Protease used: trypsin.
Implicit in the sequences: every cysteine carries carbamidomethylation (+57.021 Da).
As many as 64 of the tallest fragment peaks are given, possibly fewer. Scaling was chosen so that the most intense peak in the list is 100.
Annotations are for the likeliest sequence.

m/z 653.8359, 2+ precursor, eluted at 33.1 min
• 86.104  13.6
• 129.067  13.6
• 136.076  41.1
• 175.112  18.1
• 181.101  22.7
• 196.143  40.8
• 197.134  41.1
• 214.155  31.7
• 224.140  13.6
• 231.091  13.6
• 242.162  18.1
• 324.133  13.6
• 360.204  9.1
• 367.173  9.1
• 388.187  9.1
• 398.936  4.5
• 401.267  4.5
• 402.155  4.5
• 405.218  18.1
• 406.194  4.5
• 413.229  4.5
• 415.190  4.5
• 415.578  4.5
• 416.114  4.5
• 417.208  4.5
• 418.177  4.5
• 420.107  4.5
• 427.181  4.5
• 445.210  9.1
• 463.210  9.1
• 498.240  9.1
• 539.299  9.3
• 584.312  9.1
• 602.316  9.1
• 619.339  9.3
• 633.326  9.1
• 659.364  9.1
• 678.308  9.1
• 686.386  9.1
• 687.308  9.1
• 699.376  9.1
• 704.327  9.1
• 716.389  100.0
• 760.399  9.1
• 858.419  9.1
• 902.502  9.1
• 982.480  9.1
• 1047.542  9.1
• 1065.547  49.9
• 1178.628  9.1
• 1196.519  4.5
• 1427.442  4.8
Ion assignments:
  716.389 y6
  1065.547 y9
  136.076 Y immonium
  214.155 a2
  242.162 b2
  405.218 b3
  224.140 b2-H2O
  619.339 y5
  388.187 b3-NH3
  445.210 b4-NH3
  602.316 y5-NH3
  699.376 y6-NH3
  902.502 b8
  1047.542 y9-H2O
  1178.628 y10
Leading candidate: QLYGEPTITER
Match confidence: 0.99
Close rivals: none
Modified residues: none
Formula: C57H91N15O20
Theoretical neutral mass: 1305.6565 Da
Precursor error: +0.6 ppm
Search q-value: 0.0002
Measured neutral mass: 1305.657 Da
Residues the ladder does not order: G4-E5, T7-I8, T9-R11